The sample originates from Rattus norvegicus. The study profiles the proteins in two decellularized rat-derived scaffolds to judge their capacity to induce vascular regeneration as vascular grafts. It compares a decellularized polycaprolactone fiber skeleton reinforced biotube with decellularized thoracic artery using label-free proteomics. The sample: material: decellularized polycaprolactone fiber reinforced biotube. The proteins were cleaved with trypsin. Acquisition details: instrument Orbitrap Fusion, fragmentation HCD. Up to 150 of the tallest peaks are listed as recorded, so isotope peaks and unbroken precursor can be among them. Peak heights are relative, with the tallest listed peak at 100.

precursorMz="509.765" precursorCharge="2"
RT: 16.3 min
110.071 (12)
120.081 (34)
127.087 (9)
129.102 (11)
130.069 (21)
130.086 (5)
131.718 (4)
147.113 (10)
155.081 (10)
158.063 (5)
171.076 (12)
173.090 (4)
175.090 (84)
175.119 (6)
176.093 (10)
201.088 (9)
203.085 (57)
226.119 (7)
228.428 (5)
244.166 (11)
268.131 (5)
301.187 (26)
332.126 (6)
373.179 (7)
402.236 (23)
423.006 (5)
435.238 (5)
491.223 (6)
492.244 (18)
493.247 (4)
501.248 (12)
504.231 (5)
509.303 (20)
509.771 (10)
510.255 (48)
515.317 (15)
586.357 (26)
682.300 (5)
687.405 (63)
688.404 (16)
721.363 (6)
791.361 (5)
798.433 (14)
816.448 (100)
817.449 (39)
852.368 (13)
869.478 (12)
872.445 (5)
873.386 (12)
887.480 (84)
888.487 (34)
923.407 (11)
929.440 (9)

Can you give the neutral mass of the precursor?
A neutral mass of 1017.515 Da follows from (m/z − 1.00728) × 2.

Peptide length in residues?
The peptide is 10 residues long.

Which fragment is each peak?
147.113 (y1); 244.166 (y2); 301.187 (y3); 402.236 (y4); 515.317 (y5); 586.357 (y6); 687.405 (y7); 816.448 (y8); 887.480 (y9); 203.085 (b2); 332.126 (b3); 129.102 (y1-H2O); 130.086 (y1-NH3); 798.433 (y8-H2O); 869.478 (y9-H2O); 435.238 (y9-H2O²⁺); 175.090 (a2); 501.248 (prec-NH3²⁺); 127.087 (internal GP-CO); 155.081 (internal GP); 201.088 (internal AE); 176.093 (a2+i); 688.404 (y7+i); 817.449 (y8+i); 888.487 (y9+i)

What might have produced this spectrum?
MAETALTGPK
Confidence in the match: high, 99%